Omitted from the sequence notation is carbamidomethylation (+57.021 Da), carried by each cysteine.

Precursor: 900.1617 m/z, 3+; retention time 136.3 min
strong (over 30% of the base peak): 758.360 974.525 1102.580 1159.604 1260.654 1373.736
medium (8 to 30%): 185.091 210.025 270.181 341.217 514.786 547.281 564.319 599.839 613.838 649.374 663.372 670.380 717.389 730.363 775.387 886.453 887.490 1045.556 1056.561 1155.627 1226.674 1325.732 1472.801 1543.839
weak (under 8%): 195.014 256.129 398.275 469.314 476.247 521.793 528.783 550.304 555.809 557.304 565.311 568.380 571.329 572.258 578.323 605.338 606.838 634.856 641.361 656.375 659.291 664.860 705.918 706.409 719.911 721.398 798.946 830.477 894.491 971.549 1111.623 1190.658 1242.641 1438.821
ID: [+42.0106]-AAACRSVKGLVAVITGGASGLGLATAER [0.99]
Mods: acetylation on the N-terminus; Precursor error: +1.4 ppm; Matched intensity: 75%; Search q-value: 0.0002; Protein match: 3-hydroxyacyl-CoA dehydrogenase type-2 (HSD17B10, Q99714); Location: 2-29; Neutral mass: 2697.463 Da; Stretches of unproven order: A1-A2, C4-R5, G9-L10, G22-L23, T25-R28
Assigned peaks: 185.091 = b2, 256.129 = b3, 270.181 = int GLV, 341.217 = int GLVA, 398.275 = int VKGL, 476.247 = y4, 528.783 = b10 2+, 547.281 = y5, 572.258 = b5, 578.323 = b11 2+, 613.838 = b12 2+, 659.291 = b6, 663.372 = b13 2+, 717.389 = y7, 719.911 = b14 2+, 730.363 = a7, 758.360 = b7, 798.946 = b16 2+, 830.477 = y8, 886.453 = b8, 887.490 = y9, 894.491 = precursor-NH3 3+, 974.525 = y10, 1045.556 = y11, 1056.561 = b10, 1102.580 = y12, 1155.627 = b11, 1159.604 = y13, 1226.674 = b12, 1242.641 = y14-H2O, 1260.654 = y14, 1325.732 = b13, 1373.736 = y15, 1438.821 = b14, 1472.801 = y16, 1543.839 = y17

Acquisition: Organisms in this study: Homo sapiens and Mus musculus. The sample was digested using trypsin. The measurements were made on Q Exactive.